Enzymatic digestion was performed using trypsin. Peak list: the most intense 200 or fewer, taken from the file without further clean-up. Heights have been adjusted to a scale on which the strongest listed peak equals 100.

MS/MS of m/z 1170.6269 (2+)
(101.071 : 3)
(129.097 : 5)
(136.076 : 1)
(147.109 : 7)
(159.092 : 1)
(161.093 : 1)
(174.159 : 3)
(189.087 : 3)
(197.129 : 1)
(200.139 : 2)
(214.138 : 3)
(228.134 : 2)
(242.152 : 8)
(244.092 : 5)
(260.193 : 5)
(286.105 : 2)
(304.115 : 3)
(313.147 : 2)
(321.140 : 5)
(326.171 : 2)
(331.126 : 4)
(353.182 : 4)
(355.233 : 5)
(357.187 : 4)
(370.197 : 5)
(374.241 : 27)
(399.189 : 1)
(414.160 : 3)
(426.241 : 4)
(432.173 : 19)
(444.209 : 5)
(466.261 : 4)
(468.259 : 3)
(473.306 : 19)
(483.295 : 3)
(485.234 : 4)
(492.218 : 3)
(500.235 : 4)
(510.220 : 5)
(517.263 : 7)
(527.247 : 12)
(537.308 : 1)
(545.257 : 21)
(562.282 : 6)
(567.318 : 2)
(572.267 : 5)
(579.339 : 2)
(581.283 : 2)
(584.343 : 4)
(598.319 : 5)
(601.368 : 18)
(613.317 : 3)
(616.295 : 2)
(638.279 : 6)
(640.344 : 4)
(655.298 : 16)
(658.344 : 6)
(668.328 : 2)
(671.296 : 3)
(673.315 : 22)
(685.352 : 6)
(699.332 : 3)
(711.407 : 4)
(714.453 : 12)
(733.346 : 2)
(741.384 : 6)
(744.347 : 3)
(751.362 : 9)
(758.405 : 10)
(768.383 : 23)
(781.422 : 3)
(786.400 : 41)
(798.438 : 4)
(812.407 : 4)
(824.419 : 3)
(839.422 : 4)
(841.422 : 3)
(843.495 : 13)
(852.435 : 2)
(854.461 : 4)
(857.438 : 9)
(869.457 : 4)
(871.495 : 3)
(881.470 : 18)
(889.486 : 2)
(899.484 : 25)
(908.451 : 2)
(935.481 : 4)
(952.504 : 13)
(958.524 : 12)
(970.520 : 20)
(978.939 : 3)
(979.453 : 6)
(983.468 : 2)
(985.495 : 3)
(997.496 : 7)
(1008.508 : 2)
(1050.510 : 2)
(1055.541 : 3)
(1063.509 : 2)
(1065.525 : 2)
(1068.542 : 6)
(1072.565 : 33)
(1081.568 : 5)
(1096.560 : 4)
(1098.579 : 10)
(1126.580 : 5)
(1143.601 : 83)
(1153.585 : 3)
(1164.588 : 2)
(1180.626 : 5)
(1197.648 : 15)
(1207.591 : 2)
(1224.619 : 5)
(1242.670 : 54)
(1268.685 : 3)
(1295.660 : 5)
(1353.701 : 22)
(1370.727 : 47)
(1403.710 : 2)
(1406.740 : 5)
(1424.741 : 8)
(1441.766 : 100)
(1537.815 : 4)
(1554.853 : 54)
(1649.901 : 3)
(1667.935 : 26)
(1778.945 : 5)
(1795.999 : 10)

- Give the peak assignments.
  y3: 374.241
y4: 473.306
y5: 601.368
y6: 714.453
y7: 843.495
y8: 958.524
y9: 1072.565
y10: 1143.601
y11: 1242.670
y12: 1370.727
y13: 1441.766
y14: 1554.853
y15: 1667.935
y16: 1795.999
b2: 189.087
b3: 304.115
b4: 432.173
b5: 545.257
b6: 673.315
b7: 786.400
b8: 899.484
b9: 970.520
b10: 1098.579
b11: 1197.648
b12: 1268.685
y5-17: 584.343
y9-17: 1055.541
y10-17: 1126.580
y12-17: 1353.701
y13-17: 1424.741
y14-17: 1537.815
y16-18^2+: 889.486
b3-18: 286.105
b4-18: 414.160
b5-18: 527.247
b6-18: 655.298
b7-18: 768.383
b8-18: 881.470
b9-18: 952.504
b11-17: 1180.626
a2: 161.093
a5: 517.263
a7: 758.405
a8: 871.495
int QV-28: 200.139
int QV: 228.134
int QL: 242.152
int DQ: 244.092
int SDQ: 331.126
int LQL: 355.233
int SDQL: 444.209
int QLQL: 483.295
int DQLQ: 485.234
imm(Q): 101.071

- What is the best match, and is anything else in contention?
  TSDQLQLLAQVANDELQVNIK (prob. 99%)

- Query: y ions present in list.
  y3, y4, y5, y6, y7, y8, y9, y10, y11, y12, y13, y14, y15 and y16.

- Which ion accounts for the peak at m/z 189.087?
  mz=189.087; ion=b2; description=the first 2 residues (TS), charge 1+

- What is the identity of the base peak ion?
  You are looking at y13 at m/z 1441.766, which corresponds to the last 13 residues (AQVANDELQVNIK), charge 1+.

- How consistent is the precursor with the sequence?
  The calculated m/z comes out at 1170.6239, for an error of +2.6 ppm.